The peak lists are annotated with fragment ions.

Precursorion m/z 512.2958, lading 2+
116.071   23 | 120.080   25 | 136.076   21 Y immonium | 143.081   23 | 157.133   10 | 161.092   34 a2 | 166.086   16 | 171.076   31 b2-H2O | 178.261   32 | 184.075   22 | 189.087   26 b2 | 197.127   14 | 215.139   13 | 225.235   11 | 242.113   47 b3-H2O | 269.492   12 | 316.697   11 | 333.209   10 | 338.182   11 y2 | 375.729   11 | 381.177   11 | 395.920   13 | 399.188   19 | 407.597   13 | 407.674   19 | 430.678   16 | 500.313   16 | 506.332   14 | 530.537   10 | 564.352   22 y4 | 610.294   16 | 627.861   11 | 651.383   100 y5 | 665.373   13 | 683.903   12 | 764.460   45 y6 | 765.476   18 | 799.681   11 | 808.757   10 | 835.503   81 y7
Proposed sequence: STALSLLYR
Estimated confidence: 99%
Modifications: none
Calculated mass: 1022.5760 Da
Mass error: +1.0 ppm
Explained intensity: 48%
Cleavages seen: 5 of 8
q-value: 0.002
From protein: Clustered mitochondria protein homolog (CLUH, O75153)
Location: 1079-1087
Organism: Homo sapiens
Measured neutral mass: 1022.577 Da
Order not shown by the fragments: S1-T2, Y8-R9

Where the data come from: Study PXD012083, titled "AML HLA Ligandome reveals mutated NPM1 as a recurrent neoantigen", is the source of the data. Species sampled: Homo sapiens. The study profiles HLA class I and class II (HLA-DR) ligandomes of primary acute myeloid leukemia tumor samples and two AML cell lines to look for endogenous neoantigens from recurrent shared mutations such as NPM1. Thirteen patient PBMC samples were each measured three times with complementary acquisition methods on an Orbitrap Elite, and the cell lines were measured on a Fusion Lumos. Recorded for this sample: clinical group: acute myeloid leukemia; extract: HLA-bound peptides (immunoprecipitation). No protease was used to prepare these peptides. The experiment used HCD for fragmentation.